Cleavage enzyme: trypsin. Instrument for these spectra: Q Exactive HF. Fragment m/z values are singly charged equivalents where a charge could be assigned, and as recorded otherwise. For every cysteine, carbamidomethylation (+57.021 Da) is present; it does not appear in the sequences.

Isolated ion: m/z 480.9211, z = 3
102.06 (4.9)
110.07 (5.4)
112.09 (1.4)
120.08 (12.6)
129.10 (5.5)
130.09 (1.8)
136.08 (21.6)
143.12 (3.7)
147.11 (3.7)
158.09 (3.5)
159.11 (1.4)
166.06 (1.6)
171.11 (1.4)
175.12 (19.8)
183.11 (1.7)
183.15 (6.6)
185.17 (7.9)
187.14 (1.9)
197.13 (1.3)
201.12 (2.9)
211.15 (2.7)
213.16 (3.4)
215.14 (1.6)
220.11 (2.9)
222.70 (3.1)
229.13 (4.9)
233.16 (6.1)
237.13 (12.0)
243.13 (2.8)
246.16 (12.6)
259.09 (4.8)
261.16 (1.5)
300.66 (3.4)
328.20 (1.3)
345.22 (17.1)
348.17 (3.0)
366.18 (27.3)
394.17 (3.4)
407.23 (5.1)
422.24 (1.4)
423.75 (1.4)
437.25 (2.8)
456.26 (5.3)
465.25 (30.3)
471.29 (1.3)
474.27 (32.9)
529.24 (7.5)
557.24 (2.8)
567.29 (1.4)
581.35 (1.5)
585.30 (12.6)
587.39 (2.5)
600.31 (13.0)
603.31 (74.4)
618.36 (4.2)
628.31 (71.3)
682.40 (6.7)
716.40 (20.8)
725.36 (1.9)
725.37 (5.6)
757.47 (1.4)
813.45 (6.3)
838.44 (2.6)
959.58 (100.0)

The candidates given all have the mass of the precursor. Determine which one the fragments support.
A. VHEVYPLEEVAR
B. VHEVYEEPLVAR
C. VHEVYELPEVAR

Choice A (VHEVYPLEEVAR). Matched b and y ions: 14 for A, 9 for B and 10 for C.

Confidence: near certain
Fragment ions: 102.06 = E immonium, 110.07 = H immonium, 112.09 = R-NH3 immonium, 136.08 = Y immonium, 143.12 = int. VA-CO, 158.09 = y_1-NH3, 171.11 = int. VA, 175.12 = y_1, 183.15 = int. PL-CO, 211.15 = int. PL, 215.14 = int. LE-CO, 229.13 = y_2-NH3, 237.13 = b_2, 243.13 = int. LE, 246.16 = y_2, 259.09 = int. EE, 328.20 = y_3-NH3, 345.22 = y_3, 348.17 = b_3-H2O, 366.18 = b_3, 407.23 = y_7++, 437.25 = a_4, 456.26 = y_4-H2O, 465.25 = b_4, 474.27 = y_4, 529.24 = int. HEVY, 585.30 = y_5-H2O, 600.31 = a_5, 603.31 = y_5, 628.31 = b_5, 716.40 = y_6, 725.36 = b_6, 813.45 = y_7, 838.44 = b_7